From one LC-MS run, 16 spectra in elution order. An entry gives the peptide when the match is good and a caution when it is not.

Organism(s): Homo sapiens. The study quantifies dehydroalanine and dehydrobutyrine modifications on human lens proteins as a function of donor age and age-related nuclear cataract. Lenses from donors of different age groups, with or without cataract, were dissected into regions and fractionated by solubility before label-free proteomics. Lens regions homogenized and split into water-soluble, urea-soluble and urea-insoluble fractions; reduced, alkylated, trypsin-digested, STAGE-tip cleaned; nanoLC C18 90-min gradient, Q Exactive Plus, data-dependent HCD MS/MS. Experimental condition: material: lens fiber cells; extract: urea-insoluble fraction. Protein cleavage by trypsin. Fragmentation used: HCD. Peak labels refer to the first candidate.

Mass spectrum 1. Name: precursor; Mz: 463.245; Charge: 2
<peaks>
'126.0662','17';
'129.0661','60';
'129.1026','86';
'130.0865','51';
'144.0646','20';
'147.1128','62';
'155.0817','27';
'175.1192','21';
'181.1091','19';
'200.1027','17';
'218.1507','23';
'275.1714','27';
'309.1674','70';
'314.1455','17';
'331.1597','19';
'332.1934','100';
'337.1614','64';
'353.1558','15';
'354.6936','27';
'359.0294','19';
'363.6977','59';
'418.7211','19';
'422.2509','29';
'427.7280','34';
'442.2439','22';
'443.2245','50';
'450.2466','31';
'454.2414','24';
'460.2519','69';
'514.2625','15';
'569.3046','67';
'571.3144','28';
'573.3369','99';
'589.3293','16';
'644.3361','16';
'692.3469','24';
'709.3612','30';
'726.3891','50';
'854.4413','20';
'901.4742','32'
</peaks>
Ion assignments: 147.1128 is y1+ +K, 218.1507 is y2+ +A, 275.1714 is y3+ +G, 332.1934 is y4+ +G, 460.2519 is y5+ +Q, 573.3369 is y6+ +L, 726.3891 is y7+ +H(ox), 363.6977 is y7++, 854.4413 is y9+ +GA, 427.7280 is y9++, 129.0661 is b2+ +AG, 200.1027 is b3+ +A, 353.1558 is b4+ +H(ox), 129.1026 is y1-H2O+, 130.0865 is y1-NH3+, 443.2245 is y5-NH3+, 709.3612 is y7-NH3+, 454.2414 is precursor-H2O++, 314.1455 is internal QGGA
Call: AGAH(ox)LQGGAK
ID confidence: favoured

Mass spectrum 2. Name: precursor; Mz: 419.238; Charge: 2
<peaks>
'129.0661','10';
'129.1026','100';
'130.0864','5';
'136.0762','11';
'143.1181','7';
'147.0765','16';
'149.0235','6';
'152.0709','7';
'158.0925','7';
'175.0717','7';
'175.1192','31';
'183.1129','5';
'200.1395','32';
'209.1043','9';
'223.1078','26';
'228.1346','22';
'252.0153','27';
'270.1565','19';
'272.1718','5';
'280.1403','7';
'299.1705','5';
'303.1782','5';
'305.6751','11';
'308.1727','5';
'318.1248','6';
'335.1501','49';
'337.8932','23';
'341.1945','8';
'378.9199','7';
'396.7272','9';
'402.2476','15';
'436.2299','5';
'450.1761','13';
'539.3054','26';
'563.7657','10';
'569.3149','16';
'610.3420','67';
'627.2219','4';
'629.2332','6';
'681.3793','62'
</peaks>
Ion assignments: 175.1192 is y1+ +R, 303.1782 is y2+ +Q, 402.2476 is y3+ +V, 539.3054 is y4+ +H, 270.1565 is y4++, 610.3420 is y5+ +A, 305.6751 is y5++, 681.3793 is y6+ +A, 341.1945 is y6++, 228.1346 is b2+ +(cam)-VA, 299.1705 is b3+ +A, 436.2299 is b4+ +H, 158.0925 is y1-NH3+, 129.1026 is a1+, 200.1395 is a2+, 209.1043 is internal AH, 280.1403 is internal AAH, 308.1727 is internal AHV
Call: (cam)-VAAHVQR
ID confidence: probable

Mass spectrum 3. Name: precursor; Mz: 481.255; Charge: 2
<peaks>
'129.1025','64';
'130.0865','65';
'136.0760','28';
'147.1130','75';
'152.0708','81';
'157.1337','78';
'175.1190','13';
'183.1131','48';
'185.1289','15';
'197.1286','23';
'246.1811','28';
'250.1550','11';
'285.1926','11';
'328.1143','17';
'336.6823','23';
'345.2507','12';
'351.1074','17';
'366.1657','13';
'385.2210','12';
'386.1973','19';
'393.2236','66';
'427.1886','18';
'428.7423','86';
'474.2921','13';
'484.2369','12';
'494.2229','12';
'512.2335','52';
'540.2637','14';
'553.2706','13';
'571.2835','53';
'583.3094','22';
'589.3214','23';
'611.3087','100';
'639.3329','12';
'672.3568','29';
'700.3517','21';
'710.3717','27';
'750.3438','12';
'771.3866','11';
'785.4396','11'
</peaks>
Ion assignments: 147.1130 is y1+ +K, 246.1811 is y2+ +V, 345.2507 is y3+ +V, 474.2921 is y4+ +E, 589.3214 is y5+ +D, 129.1025 is y1-H2O+, 130.0865 is y1-NH3+
Call: (cam)-ALMDEVVK
ID confidence: uncertain
Alternative assignments: ALM(cam)DEVVK (outside chance)
Positional isomers that this scan does not fully resolve.

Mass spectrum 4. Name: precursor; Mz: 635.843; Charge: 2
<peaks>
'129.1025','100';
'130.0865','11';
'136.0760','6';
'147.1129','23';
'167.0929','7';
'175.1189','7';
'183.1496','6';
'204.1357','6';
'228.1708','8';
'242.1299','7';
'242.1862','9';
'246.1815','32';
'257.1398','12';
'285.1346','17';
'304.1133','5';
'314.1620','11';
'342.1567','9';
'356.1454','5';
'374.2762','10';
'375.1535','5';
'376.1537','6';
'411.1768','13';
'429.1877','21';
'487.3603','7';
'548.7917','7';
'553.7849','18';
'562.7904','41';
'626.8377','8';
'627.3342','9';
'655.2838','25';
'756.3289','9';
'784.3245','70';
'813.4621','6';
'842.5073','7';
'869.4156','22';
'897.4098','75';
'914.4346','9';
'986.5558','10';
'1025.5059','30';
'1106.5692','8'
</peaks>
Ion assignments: none made
Call: not identified

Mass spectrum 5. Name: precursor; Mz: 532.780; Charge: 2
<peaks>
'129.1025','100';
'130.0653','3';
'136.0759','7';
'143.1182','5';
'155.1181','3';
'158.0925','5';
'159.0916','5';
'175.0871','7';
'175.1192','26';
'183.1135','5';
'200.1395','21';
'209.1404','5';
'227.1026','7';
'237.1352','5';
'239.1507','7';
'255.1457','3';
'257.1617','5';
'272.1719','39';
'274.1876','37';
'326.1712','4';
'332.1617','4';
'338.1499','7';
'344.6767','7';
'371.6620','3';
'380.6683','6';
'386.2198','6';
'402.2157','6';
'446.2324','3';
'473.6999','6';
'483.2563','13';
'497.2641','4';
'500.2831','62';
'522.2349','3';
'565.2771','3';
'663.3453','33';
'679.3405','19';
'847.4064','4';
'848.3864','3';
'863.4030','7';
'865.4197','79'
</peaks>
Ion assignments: 175.1192 is y1+ +R, 274.1876 is y2+ +V, 500.2831 is y4+ +PE, 663.3453 is y5+ +Y, 865.4197 is y6+ +W(ox), 497.2641 is y7++ +K, 200.1395 is b2+ +AK, 402.2157 is b3+ +W(ox), 565.2771 is b4+ +Y, 158.0925 is y1-NH3+, 257.1617 is y2-NH3+, 483.2563 is y4-NH3+, 847.4064 is y6-H2O+, 848.3864 is y6-NH3+, 183.1135 is b2-NH3+, 227.1026 is internal PE, 326.1712 is internal PEV, 136.0759 is immonium Y, 159.0916 is immonium W
Call: AKW(ox)YPEVR
ID confidence: favoured

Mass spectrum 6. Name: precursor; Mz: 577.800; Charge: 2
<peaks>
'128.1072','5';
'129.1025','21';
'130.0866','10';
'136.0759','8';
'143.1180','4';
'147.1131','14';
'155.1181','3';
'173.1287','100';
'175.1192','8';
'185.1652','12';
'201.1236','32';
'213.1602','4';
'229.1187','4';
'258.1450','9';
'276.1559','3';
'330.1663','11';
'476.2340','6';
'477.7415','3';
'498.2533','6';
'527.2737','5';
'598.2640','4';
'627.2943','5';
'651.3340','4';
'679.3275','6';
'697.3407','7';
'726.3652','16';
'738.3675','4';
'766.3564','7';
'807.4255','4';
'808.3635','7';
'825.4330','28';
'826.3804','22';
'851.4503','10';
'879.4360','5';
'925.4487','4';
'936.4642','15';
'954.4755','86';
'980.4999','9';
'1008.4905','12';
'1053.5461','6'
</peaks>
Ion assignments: 147.1131 is y1+ +K, 276.1559 is y2+ +E, 627.2943 is y5+ +E(na)SI, 726.3652 is y6+ +V, 825.4330 is y7+ +V, 954.4755 is y8+ +E, 477.7415 is y8++, 1053.5461 is y9+ +V, 527.2737 is y9++, 201.1236 is b2+ +TV, 330.1663 is b3+ +E, 679.3275 is b6+ +VVE(na), 766.3564 is b7+ +S, 879.4360 is b8+ +I, 1008.4905 is b9+ +E, 129.1025 is y1-H2O+, 130.0866 is y1-NH3+, 258.1450 is y2-H2O+, 807.4255 is y7-H2O+, 936.4642 is y8-H2O+, 173.1287 is a2+, 651.3340 is a6+, 738.3675 is a7+, 851.4503 is a8+, 229.1187 is internal VE
Call: TVEVVESIEK plus a sodium ion in place of a proton (+21.982 Da), site not determined
ID confidence: probable

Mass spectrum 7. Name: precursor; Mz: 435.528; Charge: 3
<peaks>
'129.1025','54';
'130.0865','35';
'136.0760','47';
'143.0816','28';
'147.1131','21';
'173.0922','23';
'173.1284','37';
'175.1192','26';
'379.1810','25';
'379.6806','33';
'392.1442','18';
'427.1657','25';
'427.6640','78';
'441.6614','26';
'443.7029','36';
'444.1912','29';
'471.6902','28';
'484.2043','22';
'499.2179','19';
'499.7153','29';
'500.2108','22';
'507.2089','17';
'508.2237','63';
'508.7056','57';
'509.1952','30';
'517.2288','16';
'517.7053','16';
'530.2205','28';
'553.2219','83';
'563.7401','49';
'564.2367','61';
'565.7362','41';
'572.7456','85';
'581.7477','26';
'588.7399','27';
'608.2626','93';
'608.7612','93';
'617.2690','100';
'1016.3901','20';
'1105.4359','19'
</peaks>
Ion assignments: 147.1131 is y1+ +K, 517.2288 is y8++, 581.7477 is y9++ +E, 617.2690 is y10++ +A, 143.0816 is b2+ +AA, 129.1025 is y1-H2O+, 130.0865 is y1-NH3+, 443.7029 is y7-H2O++, 444.1912 is y7-NH3++, 508.2237 is y8-H2O++, 572.7456 is y9-H2O++, 608.2626 is y10-H2O++, 608.7612 is y10-NH3++, 136.0760 is immonium Y
Call: AAEEEINSLYK and a calcium ion in place of two protons (+37.947 Da), position not fixed by the fragments
ID confidence: uncertain

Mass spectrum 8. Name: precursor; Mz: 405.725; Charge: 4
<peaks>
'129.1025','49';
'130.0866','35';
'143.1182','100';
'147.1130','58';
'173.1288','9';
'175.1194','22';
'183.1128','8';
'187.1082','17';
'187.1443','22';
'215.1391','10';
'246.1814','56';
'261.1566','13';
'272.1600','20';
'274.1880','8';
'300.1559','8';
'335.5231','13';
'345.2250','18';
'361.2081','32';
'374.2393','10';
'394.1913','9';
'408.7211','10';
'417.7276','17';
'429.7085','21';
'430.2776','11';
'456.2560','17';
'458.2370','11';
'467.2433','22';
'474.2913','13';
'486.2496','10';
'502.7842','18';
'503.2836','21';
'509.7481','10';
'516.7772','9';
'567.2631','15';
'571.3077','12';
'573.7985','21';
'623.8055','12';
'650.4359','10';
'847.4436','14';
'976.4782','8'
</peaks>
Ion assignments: 147.1130 is y1+ +K, 246.1814 is y2+ +V, 361.2081 is y3+ +D, 474.2913 is y4+ +L, 300.1559 is b2+ +(cam)-LE, 467.2433 is b7++, 516.7772 is b8++ +V, 573.7985 is b9++ +N, 129.1025 is y1-H2O+, 130.0866 is y1-NH3+, 571.3077 is y5-NH3+, 458.2370 is b7-H2O++, 143.1182 is a1+, 272.1600 is a2+, 187.1082 is internal SV
Call: (cam)-LEKDRFSVNLDVK
ID confidence: favoured

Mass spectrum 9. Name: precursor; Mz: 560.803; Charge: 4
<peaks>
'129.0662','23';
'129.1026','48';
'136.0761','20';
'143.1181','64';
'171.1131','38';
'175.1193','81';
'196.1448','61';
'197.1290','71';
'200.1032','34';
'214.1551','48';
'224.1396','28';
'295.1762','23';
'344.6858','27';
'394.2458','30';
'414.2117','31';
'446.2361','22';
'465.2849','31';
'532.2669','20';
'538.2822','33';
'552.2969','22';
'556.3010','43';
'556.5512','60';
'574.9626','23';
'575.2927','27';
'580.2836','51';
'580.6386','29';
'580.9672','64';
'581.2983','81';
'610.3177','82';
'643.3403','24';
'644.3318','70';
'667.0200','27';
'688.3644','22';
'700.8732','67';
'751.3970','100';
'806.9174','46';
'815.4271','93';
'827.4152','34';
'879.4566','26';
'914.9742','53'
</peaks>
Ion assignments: 175.1193 is y1+ +R, 532.2669 is y3+ +YH(cam), 688.3644 is y4+ +R, 344.6858 is y4++, 580.2836 is y8++, 644.3318 is y9++ +K, 700.8732 is y10++ +L, 751.3970 is y11++ +T, 815.4271 is y12++ +Q, 879.4566 is y13++ +Q, 914.9742 is y14++ +A, 610.3177 is y14+++, 643.3403 is y15+++ +V, 667.0200 is y16+++ +A, 806.9174 is y12-NH3++, 224.1396 is b2-H2O+, 295.1762 is b3-H2O+, 394.2458 is b4-H2O+, 465.2849 is b5-H2O+, 214.1551 is a2+, 556.3010 is precursor-H2O++++, 556.5512 is precursor-NH3++++, 143.1181 is internal AV-CO, 171.1131 is internal AV, 200.1032 is internal AQ, 136.0761 is immonium Y
Call: QLAVAQQTLKNELDRYH(cam)R
ID confidence: favoured

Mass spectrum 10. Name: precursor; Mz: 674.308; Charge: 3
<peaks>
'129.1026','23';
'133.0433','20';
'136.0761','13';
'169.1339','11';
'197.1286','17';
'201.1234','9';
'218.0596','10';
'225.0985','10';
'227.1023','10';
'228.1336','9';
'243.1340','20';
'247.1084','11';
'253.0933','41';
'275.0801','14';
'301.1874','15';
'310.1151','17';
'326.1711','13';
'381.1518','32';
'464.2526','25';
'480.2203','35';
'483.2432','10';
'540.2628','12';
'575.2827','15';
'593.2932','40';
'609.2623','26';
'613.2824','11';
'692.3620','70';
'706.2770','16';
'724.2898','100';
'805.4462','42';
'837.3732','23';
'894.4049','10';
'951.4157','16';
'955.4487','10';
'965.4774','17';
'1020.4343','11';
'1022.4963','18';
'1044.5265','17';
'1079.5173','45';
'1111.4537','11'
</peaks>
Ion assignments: 253.0933 is b2+ +DH, 310.1151 is b3+ +G, 381.1518 is b4+ +A, 480.2203 is b5+ +V, 609.2623 is b6+ +E, 724.2898 is b7+ +D, 837.3732 is b8+ +L, 951.4157 is b10+ +GG, 1111.4537 is b11+ +C(cam), 129.1026 is y1-H2O+, 201.1234 is y2-NH3+, 706.2770 is b7-H2O+, 225.0985 is a2+, 218.0596 is internal GC(cam), 228.1336 is internal GAV, 275.0801 is internal GGC(cam), 133.0433 is immonium C(cam), 136.0761 is immonium Y
Call: DHGAVEDLGGC(cam)LVEYM(cam)AK
ID confidence: outside chance
Alternative assignments: DHGAVEDLGGC(cam)LVE(cam)YMAK (outside chance)
Positional isomers that this scan does not fully resolve.

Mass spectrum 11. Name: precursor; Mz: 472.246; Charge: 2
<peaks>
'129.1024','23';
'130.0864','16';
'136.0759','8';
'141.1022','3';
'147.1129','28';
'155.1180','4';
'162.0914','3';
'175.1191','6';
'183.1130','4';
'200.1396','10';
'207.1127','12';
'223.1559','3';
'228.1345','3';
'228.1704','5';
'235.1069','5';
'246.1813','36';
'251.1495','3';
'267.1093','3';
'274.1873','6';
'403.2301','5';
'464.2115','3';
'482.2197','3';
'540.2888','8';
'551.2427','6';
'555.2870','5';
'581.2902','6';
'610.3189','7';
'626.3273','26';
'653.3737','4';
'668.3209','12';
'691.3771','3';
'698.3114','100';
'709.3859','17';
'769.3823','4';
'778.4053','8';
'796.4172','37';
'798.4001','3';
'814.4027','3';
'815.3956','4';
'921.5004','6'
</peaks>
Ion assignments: 147.1129 is y1+ +K, 246.1813 is y2+ +V, 610.3189 is y5+ +NLD(na), 709.3859 is y6+ +V, 796.4172 is y7+ +S, 235.1069 is b2+ +FS, 698.3114 is b6+, 129.1024 is y1-H2O+, 130.0864 is y1-NH3+, 228.1704 is y2-H2O+, 691.3771 is y6-H2O+, 778.4053 is y7-H2O+, 207.1127 is a2+, 200.1396 is internal NL-CO, 228.1345 is internal NL, 464.2115 is internal VNLD(na)
Call: FSVNLDVK with a sodium ion in place of a proton (+21.982 Da); the site is not settled
ID confidence: probable

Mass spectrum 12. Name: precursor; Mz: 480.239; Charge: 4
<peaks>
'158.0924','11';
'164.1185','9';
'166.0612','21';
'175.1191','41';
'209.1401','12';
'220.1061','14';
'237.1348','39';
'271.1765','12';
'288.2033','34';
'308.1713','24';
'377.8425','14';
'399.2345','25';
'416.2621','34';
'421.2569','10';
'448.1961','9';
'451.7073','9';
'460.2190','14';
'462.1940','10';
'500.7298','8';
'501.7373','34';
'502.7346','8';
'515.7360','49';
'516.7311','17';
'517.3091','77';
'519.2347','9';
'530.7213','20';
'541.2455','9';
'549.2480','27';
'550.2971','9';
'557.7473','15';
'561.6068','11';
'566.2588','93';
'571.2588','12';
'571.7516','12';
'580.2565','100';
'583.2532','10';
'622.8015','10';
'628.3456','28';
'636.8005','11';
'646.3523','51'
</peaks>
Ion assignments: none made
Call: unknown

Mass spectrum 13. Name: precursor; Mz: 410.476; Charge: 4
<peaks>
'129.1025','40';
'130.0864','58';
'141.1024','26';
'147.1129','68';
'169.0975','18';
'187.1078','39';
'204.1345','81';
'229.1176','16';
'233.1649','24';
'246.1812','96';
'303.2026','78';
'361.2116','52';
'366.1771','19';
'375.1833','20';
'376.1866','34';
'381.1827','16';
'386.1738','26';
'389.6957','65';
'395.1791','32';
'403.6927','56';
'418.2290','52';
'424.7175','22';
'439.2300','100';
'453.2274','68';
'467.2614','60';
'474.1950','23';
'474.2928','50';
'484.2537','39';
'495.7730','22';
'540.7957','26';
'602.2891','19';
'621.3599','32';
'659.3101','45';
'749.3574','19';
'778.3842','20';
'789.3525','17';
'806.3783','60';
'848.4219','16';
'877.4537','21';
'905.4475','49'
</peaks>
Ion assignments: 147.1129 is y1+ +K, 246.1812 is y2+ +V, 361.2116 is y3+ +D, 474.2928 is y4+ +L, 621.3599 is y5+ +F, 659.3101 is b5+, 806.3783 is b6+ +F, 403.6927 is b6++, 905.4475 is b7+ +V, 453.2274 is b7++, 129.1025 is y1-H2O+, 130.0864 is y1-NH3+, 789.3525 is b6-NH3+, 395.1791 is b6-NH3++, 778.3842 is a6+, 877.4537 is a7+, 229.1176 is internal LD, 376.1866 is internal FLD
Call: (cam)-SDRDKFVIFLDVK
ID confidence: uncertain
Alternative assignments: SDRDK(cam)FVIFLDVK (outside chance)
Positional isomers that this scan does not fully resolve.

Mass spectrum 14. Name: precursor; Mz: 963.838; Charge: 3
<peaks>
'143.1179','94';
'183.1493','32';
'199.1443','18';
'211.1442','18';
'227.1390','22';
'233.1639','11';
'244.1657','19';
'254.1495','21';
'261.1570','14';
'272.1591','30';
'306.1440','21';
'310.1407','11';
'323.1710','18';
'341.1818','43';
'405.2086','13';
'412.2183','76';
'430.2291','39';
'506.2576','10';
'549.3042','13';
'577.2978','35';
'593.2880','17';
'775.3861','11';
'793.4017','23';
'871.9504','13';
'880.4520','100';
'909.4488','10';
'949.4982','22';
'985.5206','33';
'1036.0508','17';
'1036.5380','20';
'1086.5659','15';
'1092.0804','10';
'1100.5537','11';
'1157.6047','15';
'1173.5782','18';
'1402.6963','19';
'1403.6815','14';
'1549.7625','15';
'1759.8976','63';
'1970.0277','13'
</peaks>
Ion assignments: 261.1570 is y3+ +GGK, 405.2086 is y5+ +GS, 506.2576 is y6+ +T, 593.2880 is y7+ +S, 793.4017 is y9+ +SL, 949.4982 is y11+ +GV, 1086.5659 is y12+ +H, 1173.5782 is y13+ +S, 1402.6963 is y15+ +TQ, 1549.7625 is y16+ +F, 775.3861 is y16++, 1759.8976 is y18+ +PL, 880.4520 is y18++, 1970.0277 is y20+ +PI, 985.5206 is y20++, 1036.0508 is y21++ +T, 1100.5537 is y22++ +E, 272.1591 is b2+ +(cam)-LT, 430.2291 is b4+ +SA, 577.2978 is b5+ +F, 871.9504 is y18-NH3++, 254.1495 is b2-H2O+, 341.1818 is b3-H2O+, 412.2183 is b4-H2O+, 143.1179 is a1+, 244.1657 is a2+, 549.3042 is a5+, 183.1493 is internal PI-CO, 211.1442 is internal PI, 306.1440 is internal SAF
Call: (cam)-LTSAFIETPIPLFTQSHGVSLSTGSGGK
ID confidence: favoured

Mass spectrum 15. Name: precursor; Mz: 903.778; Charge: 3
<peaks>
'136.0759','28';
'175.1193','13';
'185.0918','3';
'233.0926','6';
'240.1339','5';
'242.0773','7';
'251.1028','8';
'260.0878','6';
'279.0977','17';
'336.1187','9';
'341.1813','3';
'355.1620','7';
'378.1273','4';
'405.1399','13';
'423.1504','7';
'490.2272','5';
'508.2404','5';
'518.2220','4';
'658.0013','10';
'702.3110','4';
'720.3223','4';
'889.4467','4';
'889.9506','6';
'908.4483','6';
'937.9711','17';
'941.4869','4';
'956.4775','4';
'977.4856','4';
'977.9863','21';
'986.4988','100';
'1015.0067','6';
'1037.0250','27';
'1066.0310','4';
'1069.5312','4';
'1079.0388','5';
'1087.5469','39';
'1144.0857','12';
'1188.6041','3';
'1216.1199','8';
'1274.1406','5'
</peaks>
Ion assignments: 175.1193 is y1+ +R, 889.4467 is y13++, 937.9711 is y14++ +P, 986.4988 is y15++ +P, 1037.0250 is y16++ +T, 1087.5469 is y17++ +T, 1144.0857 is y18++ +L, 1216.1199 is y20++ +GS, 279.0977 is b2+ +YN(deam), 336.1187 is b3+ +G, 423.1504 is b4+ +S, 977.4856 is y15-H2O++, 977.9863 is y15-NH3++, 1079.0388 is y17-NH3++, 405.1399 is b4-H2O+, 518.2220 is b5-H2O+, 720.3223 is b7-H2O+, 251.1028 is a2+, 242.0773 is internal N(deam)GS-H2O, 260.0878 is internal N(deam)GS, 136.0759 is immonium Y, 889.9506 is y13++ 13C
Call: YN(deam)GSLTTPPC(cam)YQSVLWTVFYRR
ID confidence: probable

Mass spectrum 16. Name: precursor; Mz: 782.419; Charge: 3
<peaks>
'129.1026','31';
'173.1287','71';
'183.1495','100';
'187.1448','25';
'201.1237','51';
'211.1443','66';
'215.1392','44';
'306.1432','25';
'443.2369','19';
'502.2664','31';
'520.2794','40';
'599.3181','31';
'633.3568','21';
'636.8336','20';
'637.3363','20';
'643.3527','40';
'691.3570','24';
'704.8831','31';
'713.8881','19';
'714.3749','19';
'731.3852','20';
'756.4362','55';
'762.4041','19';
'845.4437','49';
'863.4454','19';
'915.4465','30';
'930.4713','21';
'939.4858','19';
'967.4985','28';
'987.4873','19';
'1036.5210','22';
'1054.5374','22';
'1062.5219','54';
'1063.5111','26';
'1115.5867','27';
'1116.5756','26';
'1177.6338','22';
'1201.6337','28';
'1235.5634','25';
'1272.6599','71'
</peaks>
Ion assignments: 599.3181 is y6+, 915.4465 is y9+ +TQS, 1062.5219 is y10+ +F, 1272.6599 is y12+ +PL, 636.8336 is y12++, 1116.5756 is y21++, 215.1392 is b2+ +LT, 520.2794 is b5+ +SAF, 633.3568 is b6+ +I, 762.4041 is b7+ +E, 863.4454 is b8+ +T, 201.1237 is y2-H2O+, 502.2664 is b5-H2O+, 845.4437 is b8-H2O+, 187.1448 is a2+, 306.1432 is internal SAF, 637.3363 is y12++ 13C
Call: LTSAFIETPIPLFTQSHGVSLS
ID confidence: probable